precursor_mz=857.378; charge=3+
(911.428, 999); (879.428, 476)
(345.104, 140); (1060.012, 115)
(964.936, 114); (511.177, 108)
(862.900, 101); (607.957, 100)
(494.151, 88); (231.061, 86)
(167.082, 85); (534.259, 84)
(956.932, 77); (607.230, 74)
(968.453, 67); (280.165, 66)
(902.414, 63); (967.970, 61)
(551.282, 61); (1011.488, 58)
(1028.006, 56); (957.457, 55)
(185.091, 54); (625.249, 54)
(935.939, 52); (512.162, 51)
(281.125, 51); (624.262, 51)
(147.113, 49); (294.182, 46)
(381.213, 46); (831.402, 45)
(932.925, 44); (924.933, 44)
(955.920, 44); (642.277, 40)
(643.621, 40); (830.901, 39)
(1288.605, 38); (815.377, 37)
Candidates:
#1 DDNPSLP[Oxidation]PFERPEAEAM[Oxidation]C[Carbamidomethyl]TSFK 0.10
#2 DDNPSLPP[Oxidation]FERPEAEAM[Oxidation]C[Carbamidomethyl]TSFK 0.10
#3 DDNPSLPPFERP[Oxidation]EAEAM[Oxidation]C[Carbamidomethyl]TSFK 0.10
The fragments leave the site open.
Annotation, assuming the first:
(911.428, 999) = ?; (879.428, 476) = ?
(345.104, 140) = b3; (1060.012, 115) = ?
(964.936, 114) = b17 2+; (511.177, 108) = b5-H2O
(862.900, 101) = ?; (607.957, 100) = ?
(494.151, 88) = ?; (231.061, 86) = b2
(167.082, 85) = ?; (534.259, 84) = ?
(956.932, 77) = ?; (607.230, 74) = ?
(968.453, 67) = ?; (280.165, 66) = ?
(902.414, 63) = ?; (967.970, 61) = ?
(551.282, 61) = ?; (1011.488, 58) = ?
(1028.006, 56) = ?; (957.457, 55) = ?
(185.091, 54) = ?; (625.249, 54) = b6-NH3
(935.939, 52) = ?; (512.162, 51) = b5-NH3
(281.125, 51) = ?; (624.262, 51) = b6-H2O
(147.113, 49) = y1; (294.182, 46) = y2
(381.213, 46) = y3; (831.402, 45) = ?
(932.925, 44) = ?; (924.933, 44) = ?
(955.920, 44) = b17-H2O 2+; (642.277, 40) = b6
(643.621, 40) = ?; (830.901, 39) = ?
(1288.605, 38) = ?; (815.377, 37) = ?

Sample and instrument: Biological source: Mus musculus. Sample details: genotype: wild type; material: platelet releasate; treatment: thrombin 0.5 U/ml; time: 5 min; sex: male. The protease here was trypsin. The fragmentation method was HCD, and the measurements were made on Q Exactive HF.